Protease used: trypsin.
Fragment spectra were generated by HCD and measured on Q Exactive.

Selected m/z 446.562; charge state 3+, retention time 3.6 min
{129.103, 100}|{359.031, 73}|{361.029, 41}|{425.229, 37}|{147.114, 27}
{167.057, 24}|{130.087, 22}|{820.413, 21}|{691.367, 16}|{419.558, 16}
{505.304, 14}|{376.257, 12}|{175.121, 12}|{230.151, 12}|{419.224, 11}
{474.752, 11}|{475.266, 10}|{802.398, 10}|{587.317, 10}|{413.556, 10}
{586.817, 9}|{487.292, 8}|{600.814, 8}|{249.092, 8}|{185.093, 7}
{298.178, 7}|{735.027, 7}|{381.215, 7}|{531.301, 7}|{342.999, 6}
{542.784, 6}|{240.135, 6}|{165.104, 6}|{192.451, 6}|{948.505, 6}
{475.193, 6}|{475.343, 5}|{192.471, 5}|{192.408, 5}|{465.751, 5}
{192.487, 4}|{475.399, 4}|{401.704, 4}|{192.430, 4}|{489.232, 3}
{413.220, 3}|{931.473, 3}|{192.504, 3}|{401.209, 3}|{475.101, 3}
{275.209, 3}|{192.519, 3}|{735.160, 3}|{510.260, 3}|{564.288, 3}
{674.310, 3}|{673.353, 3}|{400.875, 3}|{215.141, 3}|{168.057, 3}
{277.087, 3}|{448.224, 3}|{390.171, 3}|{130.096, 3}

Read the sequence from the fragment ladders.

Precursor m/z 446.562, charge 3+, neutral mass 1336.664 Da.

y series, read from the C-terminus, starting from water plus a proton (19.018):
y1 147.114: +128.096 = K
y2 275.209: +128.095 = K
y3 376.257: +101.048 = T
y4 505.304: +129.047 = E
y 691.367: +186.063 = perhaps W, or A + D, or E + G (order unknown)
y 820.413: +129.046 = E
y 948.505: +128.092 = K
How far from the last y ion to MH+? 389.17 = residues not identified by this step

b ions read from the N-terminal end; the starting point is a proton (1.007):
b2 277.087: +276.080 = perhaps E + M(+15.99) (order unknown)
b3 390.171: +113.084 = L/I

That gives {276.080}LKE{186.063}ETKK; these steps do not settle the rest. L stands for leucine or isoleucine, which have the same mass.

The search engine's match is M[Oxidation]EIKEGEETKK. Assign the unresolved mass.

276.080 = M[Oxidation]E (calculated 276.078)
186.063 = GE (calculated 186.064)
Total: 1336.654 Da calculated, 1336.664 Da from the precursor.

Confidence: 0.99
Assigned peaks: y1-H2O+ = 129.103, y1-NH3+ = 130.087, y1+ = 147.114, a2+ = 249.092, y2+ = 275.209, b2+ = 277.087, y3+ = 376.257, b3+ = 390.171, y7-H2O++ = 401.704, p-CH4SO+++ = 425.229, y8-H2O++ = 465.751, y8++ = 474.752, y4-H2O+ = 487.292, y4+ = 505.304, y9++ = 531.301, y10-H2O++ = 586.817, y10-H2O++ M+1 = 587.317, y6-H2O+ = 673.353, y6+ = 691.367, y7-H2O+ = 802.398, y7+ = 820.413, y8-NH3+ = 931.473, y8+ = 948.505